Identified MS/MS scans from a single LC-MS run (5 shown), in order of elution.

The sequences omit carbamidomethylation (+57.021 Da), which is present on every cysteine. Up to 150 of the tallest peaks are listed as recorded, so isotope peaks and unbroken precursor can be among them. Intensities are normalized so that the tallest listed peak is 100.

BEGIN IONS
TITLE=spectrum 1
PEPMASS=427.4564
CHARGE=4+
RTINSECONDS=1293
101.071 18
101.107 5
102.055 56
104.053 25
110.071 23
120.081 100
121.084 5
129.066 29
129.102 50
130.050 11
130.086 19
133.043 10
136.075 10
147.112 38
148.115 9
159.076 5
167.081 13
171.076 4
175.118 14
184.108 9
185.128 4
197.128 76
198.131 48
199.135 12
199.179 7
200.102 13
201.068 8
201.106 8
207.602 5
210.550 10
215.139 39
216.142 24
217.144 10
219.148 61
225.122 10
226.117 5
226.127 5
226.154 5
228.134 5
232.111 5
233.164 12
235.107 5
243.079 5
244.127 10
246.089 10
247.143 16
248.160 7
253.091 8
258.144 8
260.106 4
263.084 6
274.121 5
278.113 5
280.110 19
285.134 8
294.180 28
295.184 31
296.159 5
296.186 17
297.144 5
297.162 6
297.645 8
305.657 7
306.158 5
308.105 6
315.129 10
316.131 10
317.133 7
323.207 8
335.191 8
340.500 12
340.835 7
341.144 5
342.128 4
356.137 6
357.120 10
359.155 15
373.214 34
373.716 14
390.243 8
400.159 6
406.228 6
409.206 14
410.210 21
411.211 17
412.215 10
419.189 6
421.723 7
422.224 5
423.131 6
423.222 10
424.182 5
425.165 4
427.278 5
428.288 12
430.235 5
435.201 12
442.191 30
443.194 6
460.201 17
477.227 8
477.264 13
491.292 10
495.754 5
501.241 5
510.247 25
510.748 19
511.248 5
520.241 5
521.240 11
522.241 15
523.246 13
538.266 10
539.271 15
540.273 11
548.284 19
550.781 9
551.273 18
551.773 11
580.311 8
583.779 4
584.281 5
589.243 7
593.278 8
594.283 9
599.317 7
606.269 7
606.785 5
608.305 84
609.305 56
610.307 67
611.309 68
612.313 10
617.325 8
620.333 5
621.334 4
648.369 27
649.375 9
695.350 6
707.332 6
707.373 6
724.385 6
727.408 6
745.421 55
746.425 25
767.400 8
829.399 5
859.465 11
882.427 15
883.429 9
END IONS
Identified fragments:
y1	147.11
y3	423.22
y5	648.37
y6	745.42
y6²⁺	373.21
y7	859.47
y7²⁺	430.24
y8²⁺	495.75
b2	244.13
b3	359.16
b4	460.20
b5	589.24
y1-H2O	129.10
y1-NH3	130.09
y2-H2O	258.14
y6-H2O	727.41
y7-NH3²⁺	421.72
y9-H2O²⁺	550.78
y9-NH3²⁺	551.27
b2-H2O	226.12
b3-H2O	341.14
b3-NH3	342.13
b3-H2O²⁺	171.08
b4-H2O	442.19
a1	101.11
int(PPK)	323.21
int(PPKFE)	599.32
Q immonium	101.07
E immonium	102.06
M immonium	104.05
F immonium	120.08
F immonium iso1	121.08
y1 iso1	148.12
y6²⁺ iso1	373.72
y7-NH3²⁺ iso1	422.22
b4-H2O iso1	443.19
y9-NH3²⁺ iso1	551.77
y5 iso1	649.38
y6 iso1	746.43
Plausible peptides:
- KDDTEQMNPPKFEK (99%)
Apparently also in the isolation window: LFHDFETSKR (3+), giving y1 175.12, y3 390.24, y4 491.29, y5 620.33, y6 767.40, y7 882.43

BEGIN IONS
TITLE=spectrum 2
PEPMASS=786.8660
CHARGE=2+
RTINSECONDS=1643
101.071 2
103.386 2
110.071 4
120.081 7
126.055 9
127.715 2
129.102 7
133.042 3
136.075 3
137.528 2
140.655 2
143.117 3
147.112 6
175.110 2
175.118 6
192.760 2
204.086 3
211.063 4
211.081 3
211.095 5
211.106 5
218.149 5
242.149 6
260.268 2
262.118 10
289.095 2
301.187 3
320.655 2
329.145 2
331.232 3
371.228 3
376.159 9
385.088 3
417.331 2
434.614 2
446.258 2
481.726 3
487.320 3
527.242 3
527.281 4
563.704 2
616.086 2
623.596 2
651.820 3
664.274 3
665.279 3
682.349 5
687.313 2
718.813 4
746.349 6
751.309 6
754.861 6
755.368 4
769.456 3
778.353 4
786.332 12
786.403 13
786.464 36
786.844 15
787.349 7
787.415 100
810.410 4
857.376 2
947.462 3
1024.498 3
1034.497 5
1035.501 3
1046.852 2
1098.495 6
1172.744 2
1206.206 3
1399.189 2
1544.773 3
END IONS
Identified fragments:
y1	147.11
y2	218.15
y6	746.35
y9	1098.50
b2	262.12
b3	376.16
y1-H2O	129.10
y3-CH4SO	301.19
y6-CH4SO	682.35
y7-CH4SO	810.41
y7-NH3	857.38
y8-CH4SO	947.46
y9-CH4SO	1034.50
parent-CH4SO²⁺	754.86
parent-NH3²⁺	778.35
Q immonium	101.07
H immonium	110.07
F immonium	120.08
Y immonium	136.08
parent-CH4SO²⁺ iso1	755.37
y9-CH4SO iso1	1035.50
Plausible peptides:
- FNNVSHQYFAM(+15.99)AK (99%)

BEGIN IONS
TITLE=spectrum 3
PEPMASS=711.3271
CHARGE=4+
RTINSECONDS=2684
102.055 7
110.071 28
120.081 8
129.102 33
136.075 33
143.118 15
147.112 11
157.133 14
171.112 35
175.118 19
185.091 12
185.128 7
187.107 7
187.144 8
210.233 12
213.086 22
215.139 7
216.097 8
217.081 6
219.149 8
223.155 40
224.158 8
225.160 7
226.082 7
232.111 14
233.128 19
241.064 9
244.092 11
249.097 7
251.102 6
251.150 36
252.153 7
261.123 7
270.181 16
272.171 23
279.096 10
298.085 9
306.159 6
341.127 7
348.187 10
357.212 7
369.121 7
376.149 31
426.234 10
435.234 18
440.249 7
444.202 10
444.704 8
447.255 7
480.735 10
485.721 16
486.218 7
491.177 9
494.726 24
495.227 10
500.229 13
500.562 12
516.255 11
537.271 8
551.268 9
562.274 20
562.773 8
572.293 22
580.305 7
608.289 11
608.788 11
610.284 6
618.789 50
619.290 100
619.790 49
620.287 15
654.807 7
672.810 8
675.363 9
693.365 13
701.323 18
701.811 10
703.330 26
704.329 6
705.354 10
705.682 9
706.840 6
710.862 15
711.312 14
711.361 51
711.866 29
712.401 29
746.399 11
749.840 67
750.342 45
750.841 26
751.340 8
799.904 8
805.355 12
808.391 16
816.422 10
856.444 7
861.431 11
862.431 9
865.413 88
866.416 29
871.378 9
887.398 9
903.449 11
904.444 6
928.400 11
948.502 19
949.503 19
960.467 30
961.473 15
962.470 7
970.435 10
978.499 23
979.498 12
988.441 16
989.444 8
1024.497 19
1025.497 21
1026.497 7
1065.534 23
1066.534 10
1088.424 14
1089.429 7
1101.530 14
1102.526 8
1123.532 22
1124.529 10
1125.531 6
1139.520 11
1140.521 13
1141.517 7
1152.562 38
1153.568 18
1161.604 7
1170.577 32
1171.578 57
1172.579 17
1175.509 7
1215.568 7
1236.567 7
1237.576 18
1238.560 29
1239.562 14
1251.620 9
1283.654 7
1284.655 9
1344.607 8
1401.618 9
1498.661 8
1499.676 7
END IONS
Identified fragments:
y1	175.12
y2	272.17
y3	435.23
y4	572.29
y5	703.33
y6	816.42
y7	903.45
y8	960.47
y8²⁺	480.74
y9	1123.53
y9²⁺	562.27
y10	1238.56
y11	1401.62
y12	1498.66
y12²⁺	749.84
y12³⁺	500.23
y14²⁺	871.38
b4	516.26
b8	887.40
b8²⁺	444.20
b9	988.44
b9²⁺	494.73
b10	1101.53
b10²⁺	551.27
b11	1215.57
b11²⁺	608.29
b12	1344.61
b12²⁺	672.81
y13-H2O²⁺	805.36
b9-H2O²⁺	485.72
int(PYD)	376.15
E immonium	102.06
H immonium	110.07
Y immonium	136.08
b8²⁺ iso1	444.70
b9²⁺ iso1	495.23
y12³⁺ iso1	500.56
y9²⁺ iso1	562.77
b11²⁺ iso1	608.79
y5 iso1	704.33
y12²⁺ iso1	750.34
y12²⁺ iso2	750.84
y12²⁺ iso3	751.34
y7 iso1	904.44
y8 iso1	961.47
y8 iso2	962.47
b9 iso1	989.44
b10 iso1	1102.53
y9 iso1	1124.53
y9 iso2	1125.53
y10 iso1	1239.56
y12 iso1	1499.68
Plausible peptides:
- KYSHGQADTLNEPYDYGSIMHYPR (99%)
Apparently also in the isolation window: LAPDYDALDVSNK (2+), giving y1 147.11, b2 185.13, y3 348.19, y4 447.26, y6 675.36, y7 746.40, y8 861.43, y9 1024.50, y10 1139.52, y11 1236.57

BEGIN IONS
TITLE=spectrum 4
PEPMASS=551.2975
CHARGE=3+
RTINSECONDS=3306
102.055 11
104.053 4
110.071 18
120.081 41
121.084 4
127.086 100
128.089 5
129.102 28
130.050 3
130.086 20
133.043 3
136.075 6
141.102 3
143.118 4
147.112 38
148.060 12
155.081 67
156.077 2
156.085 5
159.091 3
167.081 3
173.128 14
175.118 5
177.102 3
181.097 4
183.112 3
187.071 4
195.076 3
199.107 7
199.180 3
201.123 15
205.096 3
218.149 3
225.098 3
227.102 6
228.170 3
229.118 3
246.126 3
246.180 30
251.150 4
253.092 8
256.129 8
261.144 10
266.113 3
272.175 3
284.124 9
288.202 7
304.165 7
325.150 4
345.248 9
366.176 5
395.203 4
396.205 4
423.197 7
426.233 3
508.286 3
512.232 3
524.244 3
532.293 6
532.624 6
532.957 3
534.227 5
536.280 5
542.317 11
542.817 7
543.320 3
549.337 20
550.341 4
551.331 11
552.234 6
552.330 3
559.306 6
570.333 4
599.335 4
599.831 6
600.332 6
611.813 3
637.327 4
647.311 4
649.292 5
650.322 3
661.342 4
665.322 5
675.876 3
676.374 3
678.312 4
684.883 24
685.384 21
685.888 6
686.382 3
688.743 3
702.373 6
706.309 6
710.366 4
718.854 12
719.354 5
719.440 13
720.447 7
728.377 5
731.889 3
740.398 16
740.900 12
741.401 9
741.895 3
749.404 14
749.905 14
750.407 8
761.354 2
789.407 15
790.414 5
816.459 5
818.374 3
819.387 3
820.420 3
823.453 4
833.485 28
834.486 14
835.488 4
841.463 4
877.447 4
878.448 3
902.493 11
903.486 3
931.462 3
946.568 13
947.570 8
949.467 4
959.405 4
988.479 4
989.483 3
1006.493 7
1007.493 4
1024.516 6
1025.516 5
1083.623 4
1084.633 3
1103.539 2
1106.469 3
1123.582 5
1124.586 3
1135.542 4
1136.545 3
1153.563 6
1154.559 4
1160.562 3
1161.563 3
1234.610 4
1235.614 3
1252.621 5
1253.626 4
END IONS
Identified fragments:
y1	147.11
y2	246.18
y3	345.25
y3²⁺	173.13
y5	549.34
y7	719.44
y14²⁺	749.40
y15³⁺	532.29
b2	155.08
b11	1103.54
b12	1160.56
y1-H2O	129.10
y1-NH3	130.09
y2-H2O	228.17
y8-H2O	816.46
y13-H2O²⁺	676.37
y14-H2O²⁺	740.40
b3-NH3	266.11
a2	127.09
int(GF-CO)	177.10
int(ID-CO)	201.12
int(GF)	205.10
int(DH-CO)	225.10
int(ID)	229.12
int(HL)	251.15
int(DH)	253.09
int(GFV)	304.17
int(IDH)	366.18
int(GIDH)	423.20
H immonium	110.07
F immonium	120.08
F immonium iso1	121.08
a2 iso1	128.09
b2 iso1	156.09
y15³⁺ iso1	532.62
y15³⁺ iso2	532.96
y5 iso1	550.34
y7 iso1	720.45
y14-H2O²⁺ iso1	740.90
y14-H2O²⁺ iso2	741.40
y14²⁺ iso1	749.91
y14²⁺ iso2	750.41
b12 iso1	1161.56
Plausible peptides:
- GPQGIDHLDGIGFVVK (90%)

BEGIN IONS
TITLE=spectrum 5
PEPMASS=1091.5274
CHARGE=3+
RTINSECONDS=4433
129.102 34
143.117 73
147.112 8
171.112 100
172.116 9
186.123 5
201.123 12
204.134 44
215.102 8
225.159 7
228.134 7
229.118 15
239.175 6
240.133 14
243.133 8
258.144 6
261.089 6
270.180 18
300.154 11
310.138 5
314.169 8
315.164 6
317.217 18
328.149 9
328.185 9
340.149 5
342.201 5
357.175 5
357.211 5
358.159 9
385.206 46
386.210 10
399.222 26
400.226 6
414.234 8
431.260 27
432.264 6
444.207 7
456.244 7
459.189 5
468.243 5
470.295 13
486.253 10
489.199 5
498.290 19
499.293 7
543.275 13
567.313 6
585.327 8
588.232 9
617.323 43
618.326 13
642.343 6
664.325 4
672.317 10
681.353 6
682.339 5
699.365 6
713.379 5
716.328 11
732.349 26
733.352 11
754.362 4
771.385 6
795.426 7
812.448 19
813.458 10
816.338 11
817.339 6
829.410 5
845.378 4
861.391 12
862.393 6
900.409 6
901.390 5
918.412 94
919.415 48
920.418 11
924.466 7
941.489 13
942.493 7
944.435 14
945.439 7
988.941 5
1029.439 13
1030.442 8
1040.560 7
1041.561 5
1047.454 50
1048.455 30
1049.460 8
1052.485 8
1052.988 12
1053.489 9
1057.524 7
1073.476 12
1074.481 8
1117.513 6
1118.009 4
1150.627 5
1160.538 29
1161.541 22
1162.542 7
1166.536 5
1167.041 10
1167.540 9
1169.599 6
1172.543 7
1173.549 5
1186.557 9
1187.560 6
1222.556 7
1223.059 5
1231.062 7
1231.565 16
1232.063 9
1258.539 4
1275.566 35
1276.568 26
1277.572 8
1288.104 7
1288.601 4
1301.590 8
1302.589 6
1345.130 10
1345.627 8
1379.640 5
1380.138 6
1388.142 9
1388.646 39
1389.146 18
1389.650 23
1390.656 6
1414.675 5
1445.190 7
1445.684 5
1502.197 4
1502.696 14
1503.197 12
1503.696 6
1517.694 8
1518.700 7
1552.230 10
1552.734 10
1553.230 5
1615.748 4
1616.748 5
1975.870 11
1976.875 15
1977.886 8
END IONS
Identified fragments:
y1	147.11
y2	204.13
y3	317.22
y4	431.26
y6	617.32
y7	732.35
y8	861.39
y9	918.41
y10	1047.45
y11	1160.54
y12	1275.57
y13	1388.65
y14	1517.69
y18	1975.87
y19²⁺	1052.49
y21²⁺	1166.54
y22²⁺	1231.06
y25²⁺	1388.14
y27²⁺	1502.20
b2	171.11
b3	270.18
b4	385.21
b5	498.29
b6	585.33
b7	699.37
b8	812.45
b9	941.49
b10	1040.56
b11	1169.60
y1-H2O	129.10
y2-H2O	186.12
y4-NH3	414.23
y5-NH3	543.28
y9-H2O	900.41
y9-NH3	901.39
y10-H2O	1029.44
y12-NH3	1258.54
y22-NH3²⁺	1222.56
y25-NH3²⁺	1379.64
b6-H2O	567.31
b7-H2O	681.35
b7-NH3	682.34
b8-NH3	795.43
b9-NH3	924.47
a2	143.12
a4	357.21
a5	470.30
int(LS)	201.12
int(VD)	215.10
int(NL)	228.13
int(DL)	229.12
int(EK-H2O)	240.13
int(LE)	243.13
int(EK)	258.14
int(EM)	261.09
int(LEG)	300.15
int(PTE-H2O)	310.14
int(VVD)	314.17
int(LSN)	315.16
int(PTE)	328.15
int(VDL)	328.19
int(EVE-H2O)	340.15
int(LEV)	342.20
int(NLE)	357.18
int(EVE)	358.16
int(SNLE)	444.21
int(NLEV)	456.24
int(PTEM)	459.19
int(EVEK)	486.25
int(MELD)	489.20
int(PTEME)	588.23
b2 iso1	172.12
b4 iso1	386.21
y4 iso1	432.26
b5 iso1	499.29
y6 iso1	618.33
y7 iso1	733.35
b8 iso1	813.46
y8 iso1	862.39
y9 iso1	919.42
y9 iso2	920.42
b9 iso1	942.49
y10-H2O iso1	1030.44
b10 iso1	1041.56
y10 iso1	1048.46
y10 iso2	1049.46
y19²⁺ iso1	1052.99
y19²⁺ iso2	1053.49
y11 iso1	1161.54
y11 iso2	1162.54
y21²⁺ iso1	1167.04
y21²⁺ iso2	1167.54
y22-NH3²⁺ iso1	1223.06
y22²⁺ iso1	1231.57
y22²⁺ iso2	1232.06
y12 iso1	1276.57
y12 iso2	1277.57
y25-NH3²⁺ iso1	1380.14
y13 iso1	1389.65
y13 iso2	1390.66
y27²⁺ iso1	1502.70
y27²⁺ iso2	1503.20
y27²⁺ iso3	1503.70
y14 iso1	1518.70
y18 iso1	1976.88
y18 iso2	1977.89
Plausible peptides:
- AVVDLSNLEVEKPTEMELDLEGEDGENLGK (99%)

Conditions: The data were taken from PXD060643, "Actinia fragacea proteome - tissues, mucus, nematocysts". Sample: Actinia fragacea. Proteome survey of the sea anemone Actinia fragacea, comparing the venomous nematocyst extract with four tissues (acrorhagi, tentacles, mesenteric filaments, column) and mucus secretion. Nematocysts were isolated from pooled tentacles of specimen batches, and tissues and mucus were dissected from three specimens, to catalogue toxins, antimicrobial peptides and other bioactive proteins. The proteins were cleaved with trypsin. The data come from Q Exactive HF.